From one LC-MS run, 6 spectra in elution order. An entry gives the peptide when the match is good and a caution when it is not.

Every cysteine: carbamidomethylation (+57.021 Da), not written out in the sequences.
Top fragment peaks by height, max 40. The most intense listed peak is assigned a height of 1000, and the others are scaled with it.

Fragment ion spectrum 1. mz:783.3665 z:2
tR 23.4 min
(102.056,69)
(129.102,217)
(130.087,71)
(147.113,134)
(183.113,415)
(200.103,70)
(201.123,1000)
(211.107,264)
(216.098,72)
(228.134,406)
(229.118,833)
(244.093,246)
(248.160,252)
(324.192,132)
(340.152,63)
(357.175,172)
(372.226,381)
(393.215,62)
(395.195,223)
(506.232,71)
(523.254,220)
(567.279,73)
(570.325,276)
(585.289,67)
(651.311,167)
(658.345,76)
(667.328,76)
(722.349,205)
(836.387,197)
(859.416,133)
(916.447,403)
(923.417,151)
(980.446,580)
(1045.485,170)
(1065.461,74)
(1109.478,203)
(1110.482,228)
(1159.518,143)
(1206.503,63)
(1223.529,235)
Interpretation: EVLNEGSNAQQM(+15.99)TK with an M+1 precursor, probability 0.99
Theoretical neutral mass: 1563.7199 Da; Cleavages seen: 12 of 13; Protein: Uncharacterized protein (D9Q98_008985, A0A9D4TGZ0); Protein positions: 11-24; Species: Chlorella vulgaris
Fragment assignments: 102.06 [a1]; 129.10 [y1-H2O]; 130.09 [y1-NH3]; 147.11 [y1]; 200.10 [int(AQ)]; 201.12 [a2]; 211.11 [b2-H2O]; 216.10 [int(NE-CO)]; 228.13 [int(LN)]; 229.12 [b2]; 244.09 [int(NE)]; 248.16 [y2]; 324.19 [b3-H2O]; 357.18 [int(LNE)]; 395.20 [y3]; 506.23 [y4-NH3]; 523.25 [y4]; 567.28 [b5-H2O]; 585.29 [b5]; 651.31 [y5]; 722.35 [y6]; 836.39 [y7]; 916.45 [y9-CH4SO]; 923.42 [y8]; 980.45 [y9]; 1045.49 [y10-CH4SO]; 1109.48 [y10]; 1110.48 [y10 M+1]; 1206.50 [y11-NH3]; 1223.53 [y11]

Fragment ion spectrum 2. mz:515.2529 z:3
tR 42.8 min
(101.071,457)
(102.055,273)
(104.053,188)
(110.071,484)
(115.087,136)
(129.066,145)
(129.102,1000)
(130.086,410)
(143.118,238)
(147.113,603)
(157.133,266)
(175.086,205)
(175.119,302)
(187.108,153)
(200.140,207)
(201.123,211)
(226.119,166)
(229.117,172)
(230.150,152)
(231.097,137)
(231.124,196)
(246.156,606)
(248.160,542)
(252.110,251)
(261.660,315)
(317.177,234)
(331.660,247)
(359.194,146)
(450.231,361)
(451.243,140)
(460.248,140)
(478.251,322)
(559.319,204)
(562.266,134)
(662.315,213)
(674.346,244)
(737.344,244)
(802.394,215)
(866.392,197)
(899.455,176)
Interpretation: AKHNVQEGW(+15.99)TETK, probability 0.75
Fragment assignments: 101.07 [immonium Q]; 102.06 [immonium E]; 110.07 [immonium H]; 129.10 [y1-H2O]; 130.09 [y1-NH3]; 147.11 [y1]; 200.14 [b2]; 230.15 [y2-H2O]; 248.16 [y2]; 331.66 [y5-H2O++]; 359.19 [y3-H2O]; 451.24 [b4]; 460.25 [y4-H2O]; 478.25 [y4]; 662.32 [y5-H2O]; 737.34 [y6]; 866.39 [y7]

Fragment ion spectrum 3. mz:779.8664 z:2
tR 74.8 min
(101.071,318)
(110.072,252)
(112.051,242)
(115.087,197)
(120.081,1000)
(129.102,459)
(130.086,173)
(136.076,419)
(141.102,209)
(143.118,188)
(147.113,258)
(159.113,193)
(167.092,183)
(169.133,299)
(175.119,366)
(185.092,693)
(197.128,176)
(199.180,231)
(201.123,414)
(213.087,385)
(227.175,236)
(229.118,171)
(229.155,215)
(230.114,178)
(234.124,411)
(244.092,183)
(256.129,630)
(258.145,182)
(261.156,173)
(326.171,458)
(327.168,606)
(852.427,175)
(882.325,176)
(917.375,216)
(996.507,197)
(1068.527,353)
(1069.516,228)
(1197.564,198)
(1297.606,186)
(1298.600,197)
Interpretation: NFTQTDNFGRPVY, probability 0.35
Fragment assignments: 101.07 [immonium Q]; 120.08 [immonium F]; 136.08 [immonium Y]; 234.12 [a2]; 852.43 [y7]; 1068.53 [y9]; 1297.61 [y11]; 1298.60 [y11 M+1]

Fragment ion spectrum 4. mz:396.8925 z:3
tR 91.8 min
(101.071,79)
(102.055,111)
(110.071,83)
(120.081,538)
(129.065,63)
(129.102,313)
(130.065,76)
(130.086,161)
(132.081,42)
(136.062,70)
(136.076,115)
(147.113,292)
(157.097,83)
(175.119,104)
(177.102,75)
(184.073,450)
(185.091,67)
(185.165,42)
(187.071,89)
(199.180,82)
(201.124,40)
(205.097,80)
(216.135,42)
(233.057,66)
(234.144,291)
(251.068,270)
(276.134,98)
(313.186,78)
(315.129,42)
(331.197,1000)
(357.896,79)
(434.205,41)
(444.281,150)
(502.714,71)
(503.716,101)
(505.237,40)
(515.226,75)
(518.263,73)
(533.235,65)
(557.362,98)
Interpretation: AGEGFAVLIPSK, probability 0.99
Theoretical neutral mass: 1187.6550 Da; Cleavages seen: 8 of 11; Protein: PsbP C-terminal domain-containing protein (D9Q98_003781, A0A9D4YXG9); Protein positions: 83-94; Species: Chlorella vulgaris; Termini: one end was not made by the enzyme
Fragment assignments: 101.07 [a2]; 102.06 [immonium E]; 120.08 [immonium F]; 129.07 [b2]; 129.10 [y1-H2O]; 130.09 [y1-NH3]; 147.11 [y1]; 157.10 [y3-H2O++]; 177.10 [int(GF-CO)]; 185.09 [int(PS)]; 187.07 [int(GE)]; 205.10 [int(GF)]; 216.14 [y2-H2O]; 234.14 [y2]; 276.13 [int(GFA)]; 313.19 [y3-H2O]; 315.13 [b4]; 331.20 [y3]; 444.28 [y4]; 505.24 [a6]; 515.23 [b6-H2O]; 533.24 [b6]; 557.36 [y5]

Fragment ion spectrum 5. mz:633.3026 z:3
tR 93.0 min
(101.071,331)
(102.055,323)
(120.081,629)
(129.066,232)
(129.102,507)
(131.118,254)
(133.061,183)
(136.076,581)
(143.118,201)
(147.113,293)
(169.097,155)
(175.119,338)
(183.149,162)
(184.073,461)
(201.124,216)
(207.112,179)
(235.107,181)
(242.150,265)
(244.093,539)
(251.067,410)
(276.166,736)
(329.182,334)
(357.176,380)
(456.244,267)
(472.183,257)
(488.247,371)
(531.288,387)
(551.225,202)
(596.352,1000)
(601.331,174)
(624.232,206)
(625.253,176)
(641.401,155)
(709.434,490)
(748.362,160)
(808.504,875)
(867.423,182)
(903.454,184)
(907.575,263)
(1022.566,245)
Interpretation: YAENILAESSAM(+15.99)LPDTR with an M+1 precursor, probability 0.60 / YAEN(+0.98)ILAESSAM(+15.99)LPDTR, probability 0.30
Protein: Tubulin-specific chaperone A (D9Q98_001726, A0A9D4TV44); Protein positions: 203-219; Species: Chlorella vulgaris
Fragment assignments, assuming the first: 102.06 [immonium E]; 136.08 [immonium Y]; 175.12 [y1]; 207.11 [a2]; 235.11 [b2]; 276.17 [y2]; 357.18 [int(ENI)]; 488.25 [y4]; 601.33 [y5]; 748.36 [y6]; 867.42 [y16++]

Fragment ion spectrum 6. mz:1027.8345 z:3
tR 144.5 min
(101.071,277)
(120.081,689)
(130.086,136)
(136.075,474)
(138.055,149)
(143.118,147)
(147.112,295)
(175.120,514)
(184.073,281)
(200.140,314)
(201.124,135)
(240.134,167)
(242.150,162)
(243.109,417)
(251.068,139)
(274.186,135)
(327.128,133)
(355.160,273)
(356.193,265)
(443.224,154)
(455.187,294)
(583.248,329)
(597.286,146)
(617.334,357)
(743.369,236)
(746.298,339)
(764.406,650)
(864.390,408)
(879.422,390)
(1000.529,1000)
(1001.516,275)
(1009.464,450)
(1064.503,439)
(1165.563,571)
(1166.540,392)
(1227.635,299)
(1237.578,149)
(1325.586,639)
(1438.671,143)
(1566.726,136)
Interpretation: GANLSGANLENVNLFGALCTNADFSGANLR with an M+1 precursor, probability 0.85
Theoretical neutral mass: 3079.4781 Da; Cleavages seen: 12 of 29; Protein: Uncharacterized protein (D9Q98_006680, A0A9D4TKM9); Protein positions: 101-130; Species: Chlorella vulgaris
Fragment assignments: 101.07 [a2]; 120.08 [immonium F]; 175.12 [y1]; 201.12 [int(LS)]; 242.15 [int(GAL)]; 243.11 [b3]; 356.19 [b4]; 443.22 [b5]; 617.33 [y6]; 764.41 [y7]; 879.42 [y8]; 1064.50 [y10]; 1165.56 [y11]; 1237.58 [b13-NH3]; 1325.59 [y12]; 1438.67 [y13]; 1566.73 [y15]

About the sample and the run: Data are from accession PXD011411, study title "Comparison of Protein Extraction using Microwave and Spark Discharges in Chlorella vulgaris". The sample originates from Chlorella vulgaris. Experimental condition: material: whole cells; treatment: spark discharge; extract: pellet; time: directly processed. Protein digestion was performed with trypsin. The measurements used Q Exactive as the mass spectrometer and HCD for fragmentation.